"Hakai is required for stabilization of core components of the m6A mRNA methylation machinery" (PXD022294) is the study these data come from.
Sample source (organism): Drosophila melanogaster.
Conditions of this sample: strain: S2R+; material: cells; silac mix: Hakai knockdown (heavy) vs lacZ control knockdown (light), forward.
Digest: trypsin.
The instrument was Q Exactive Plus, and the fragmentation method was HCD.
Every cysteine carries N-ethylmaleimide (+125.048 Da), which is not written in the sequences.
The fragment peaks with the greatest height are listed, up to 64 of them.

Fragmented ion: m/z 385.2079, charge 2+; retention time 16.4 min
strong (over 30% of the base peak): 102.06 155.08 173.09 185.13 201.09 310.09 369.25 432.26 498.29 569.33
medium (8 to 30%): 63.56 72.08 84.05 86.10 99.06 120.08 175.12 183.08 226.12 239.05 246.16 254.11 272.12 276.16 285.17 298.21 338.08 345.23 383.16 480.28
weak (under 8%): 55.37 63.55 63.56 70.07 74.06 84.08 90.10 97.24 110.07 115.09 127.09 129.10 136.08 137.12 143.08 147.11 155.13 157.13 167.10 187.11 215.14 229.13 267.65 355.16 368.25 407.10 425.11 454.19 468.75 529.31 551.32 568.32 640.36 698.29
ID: EAAEAIR(+10), probability 99%
Modifications: a heavy SILAC label on R7; Intensity explained: 56%; Cleavages seen: 6 of 6; Precursor neutral mass: 768.401 Da; Stretches of unproven order: none
Peak identities:
m/z 185.13: y1
m/z 298.21: y2
m/z 369.25: y3
m/z 498.29: y4
m/z 569.33: y5
m/z 285.17: y5 2+
m/z 640.36: y6
m/z 201.09: b2
m/z 272.12: b3
m/z 480.28: y4-H2O
m/z 551.32: y5-H2O
m/z 276.16: y5-H2O 2+
m/z 183.08: b2-H2O
m/z 254.11: b3-H2O
m/z 383.16: b4-H2O
m/z 454.19: b5-H2O
m/z 102.06: a1
m/z 173.09: a2
m/z 115.09: internal AA-CO
m/z 143.08: internal AA
m/z 84.05: E-H2O immonium
m/z 86.10: L/I immonium